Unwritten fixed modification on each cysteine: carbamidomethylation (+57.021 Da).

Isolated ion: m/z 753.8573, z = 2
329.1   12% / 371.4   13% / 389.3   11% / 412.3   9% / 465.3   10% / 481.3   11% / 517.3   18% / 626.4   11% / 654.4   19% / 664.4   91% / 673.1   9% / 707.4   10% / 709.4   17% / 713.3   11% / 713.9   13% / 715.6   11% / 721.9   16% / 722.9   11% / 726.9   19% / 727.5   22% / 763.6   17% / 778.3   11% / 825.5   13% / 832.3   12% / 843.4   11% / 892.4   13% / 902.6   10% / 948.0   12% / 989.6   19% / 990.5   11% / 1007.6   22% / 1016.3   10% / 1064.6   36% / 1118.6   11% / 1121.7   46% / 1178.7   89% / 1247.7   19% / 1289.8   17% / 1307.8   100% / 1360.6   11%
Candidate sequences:
1. AQEGGGS[+27.9949]EVFQELK (0.90)
Chemical formula: C64H99N17O25
Precursor error: +0.2 ppm
Residues the ladder does not order: A1-Q2, S7-E8
Labelled peaks: 389.3 -> y3 | 517.3 -> y4 | 664.4 -> y5 | 763.6 -> y6 | 1007.6 -> y8 | 1064.6 -> y9 | 1121.7 -> y10 | 1178.7 -> y11 | 1307.8 -> y12 | 654.4 -> y12++ | 329.1 -> b3 | 843.4 -> b9 | 1118.6 -> b11 | 1247.7 -> b12 | 1360.6 -> b13 | 371.4 -> y3-H2O | 989.6 -> y8-H2O | 1289.8 -> y12-H2O | 825.5 -> b9-H2O

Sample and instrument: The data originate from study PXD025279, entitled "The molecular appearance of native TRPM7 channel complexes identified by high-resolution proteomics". The protease here was trypsin. Spectra were acquired on LTQ Orbitrap Elite. MS2 resolution: low (0.5 m/z tolerance).